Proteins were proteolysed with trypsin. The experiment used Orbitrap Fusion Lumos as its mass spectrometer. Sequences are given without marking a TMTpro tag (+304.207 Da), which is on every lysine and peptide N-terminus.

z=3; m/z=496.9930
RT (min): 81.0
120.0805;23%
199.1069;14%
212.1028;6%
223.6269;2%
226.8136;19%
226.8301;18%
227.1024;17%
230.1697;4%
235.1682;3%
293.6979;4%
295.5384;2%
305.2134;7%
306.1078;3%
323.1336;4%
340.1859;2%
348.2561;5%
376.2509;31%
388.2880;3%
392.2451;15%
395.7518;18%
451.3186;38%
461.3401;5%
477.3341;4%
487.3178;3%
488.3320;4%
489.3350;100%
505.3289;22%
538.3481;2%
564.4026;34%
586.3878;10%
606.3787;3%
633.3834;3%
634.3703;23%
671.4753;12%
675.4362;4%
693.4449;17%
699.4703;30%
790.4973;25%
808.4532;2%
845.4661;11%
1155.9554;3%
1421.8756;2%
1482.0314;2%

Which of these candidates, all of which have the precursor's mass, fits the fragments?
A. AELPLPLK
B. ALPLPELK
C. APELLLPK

B; ALPLPELK. b and y ion matches: 3 for A, 9 for B and 2 for C.

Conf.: very high
Fragment ions: {"199.1069": "internal PE-CO", "227.1024": "internal PE", "305.2134": "tag ion", "340.1859": "internal LPE", "348.2561": "a1", "376.2509": "b1", "395.7518": "y4++", "451.3186": "y1", "461.3401": "a2", "489.3350": "b2", "564.4026": "y2", "586.3878": "b3", "671.4753": "a4", "675.4362": "y3-H2O", "693.4449": "y3", "699.4703": "b4", "790.4973": "y4"}